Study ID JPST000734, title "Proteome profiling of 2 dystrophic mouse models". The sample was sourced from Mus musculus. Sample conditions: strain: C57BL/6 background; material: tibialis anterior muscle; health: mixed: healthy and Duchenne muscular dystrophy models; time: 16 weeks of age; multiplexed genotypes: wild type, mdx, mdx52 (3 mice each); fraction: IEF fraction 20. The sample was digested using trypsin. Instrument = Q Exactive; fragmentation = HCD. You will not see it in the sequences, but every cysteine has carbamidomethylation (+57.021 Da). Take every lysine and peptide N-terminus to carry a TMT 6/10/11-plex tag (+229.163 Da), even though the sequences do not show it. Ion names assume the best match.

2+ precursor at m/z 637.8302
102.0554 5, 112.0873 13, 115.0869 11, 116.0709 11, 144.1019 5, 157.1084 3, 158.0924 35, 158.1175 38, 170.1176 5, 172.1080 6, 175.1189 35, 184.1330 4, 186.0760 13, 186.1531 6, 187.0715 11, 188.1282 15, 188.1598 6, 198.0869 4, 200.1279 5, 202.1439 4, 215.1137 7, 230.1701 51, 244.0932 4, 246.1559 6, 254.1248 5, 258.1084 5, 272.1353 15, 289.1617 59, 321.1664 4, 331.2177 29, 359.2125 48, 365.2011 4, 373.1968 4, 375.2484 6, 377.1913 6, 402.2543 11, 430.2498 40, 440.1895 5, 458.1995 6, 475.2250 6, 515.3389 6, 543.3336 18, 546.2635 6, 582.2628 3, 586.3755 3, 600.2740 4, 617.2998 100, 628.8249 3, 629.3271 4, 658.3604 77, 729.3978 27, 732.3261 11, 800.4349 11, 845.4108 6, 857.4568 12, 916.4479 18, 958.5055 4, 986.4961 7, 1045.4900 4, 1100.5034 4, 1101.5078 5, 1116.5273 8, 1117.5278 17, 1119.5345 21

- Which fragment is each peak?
  175.1189 (y1 +R) | 289.1617 (y3 +GG) | 475.2250 (y5 +GE) | 546.2635 (y6 +A) | 617.2998 (y7 +A) | 732.3261 (y8 +D) | 845.4108 (y9 +I) | 916.4479 (y10 +A) | 359.2125 (b1 +E) | 430.2498 (b2 +A) | 543.3336 (b3 +I) | 658.3604 (b4 +D) | 729.3978 (b5 +A) | 800.4349 (b6 +A) | 857.4568 (b7 +G) | 986.4961 (b8 +E) | 157.1084 (y1-H2O) | 158.0924 (y1-NH3) | 215.1137 (y2-NH3) | 272.1353 (y3-NH3) | 458.1995 (y5-NH3) | 600.2740 (y7-NH3) | 331.2177 (a1) | 402.2543 (a2) | 515.3389 (a3) | 958.5055 (a8) | 628.8249 (prec-H2O^2) | 187.0715 (internal-DA) | 244.0932 (internal-GEG) | 258.1084 (internal-DAA) | 102.0554 (Imm-E) | 112.0873 (Imm-R-NH3) | 230.1701 (intact tag) | 629.3271 (prec-H2O^2 isotope)

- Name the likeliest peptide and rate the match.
  EAIDAAGEGGR [0.99]

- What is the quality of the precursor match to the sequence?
  The calculated m/z is 637.8305, so the error is -0.5 ppm.

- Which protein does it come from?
  EEF1A lysine methyltransferase 1 (Eef1akmt1, Q9CY45), residues 66 to 76.

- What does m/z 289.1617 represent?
  The ion observed at m/z 289.1617 is y3. It represents the last 3 residues (GGR), charge 1+.